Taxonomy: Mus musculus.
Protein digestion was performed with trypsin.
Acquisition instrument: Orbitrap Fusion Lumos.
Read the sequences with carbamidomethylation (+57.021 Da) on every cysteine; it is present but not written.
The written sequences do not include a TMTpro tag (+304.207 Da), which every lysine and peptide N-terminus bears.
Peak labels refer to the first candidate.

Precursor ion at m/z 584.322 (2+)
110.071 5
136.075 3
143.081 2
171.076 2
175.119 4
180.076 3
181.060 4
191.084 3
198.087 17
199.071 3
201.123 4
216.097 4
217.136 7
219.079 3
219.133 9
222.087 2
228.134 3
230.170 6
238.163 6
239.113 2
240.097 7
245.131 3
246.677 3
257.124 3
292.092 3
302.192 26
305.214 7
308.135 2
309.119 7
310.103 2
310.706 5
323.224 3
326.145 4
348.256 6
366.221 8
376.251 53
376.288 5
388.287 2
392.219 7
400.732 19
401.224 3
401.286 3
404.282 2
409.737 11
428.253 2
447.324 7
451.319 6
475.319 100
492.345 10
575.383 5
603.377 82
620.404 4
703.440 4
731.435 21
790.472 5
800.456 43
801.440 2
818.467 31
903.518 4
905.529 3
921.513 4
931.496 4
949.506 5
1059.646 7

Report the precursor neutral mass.
With 1.00728 as the proton mass, (m/z − 1.00728) × 2 = 1166.629 Da.

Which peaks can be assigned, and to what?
{"y2 +LS": 219.13, "b1 +A": 376.25, "b2 +V": 475.32, "b3 +Q": 603.38, "b4 +Q": 731.44, "b5 +S": 818.47, "b6 +M": 949.51, "y2-H2O": 201.12, "b5-H2O": 800.46, "b5-NH3": 801.44, "b6-H2O": 931.50, "a1": 348.26, "a2": 447.32, "a3": 575.38, "a4": 703.44, "a5": 790.47, "a6": 921.51, "SM-CO internal": 191.08, "QS-H2O internal": 198.09, "QS internal": 216.10, "ML-CO internal": 217.14, "SM internal": 219.08, "VQ internal": 228.13, "ML internal": 245.13, "QQ internal": 257.12, "whole tag": 305.21}

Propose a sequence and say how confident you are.
#1 AVQQSMLS	confident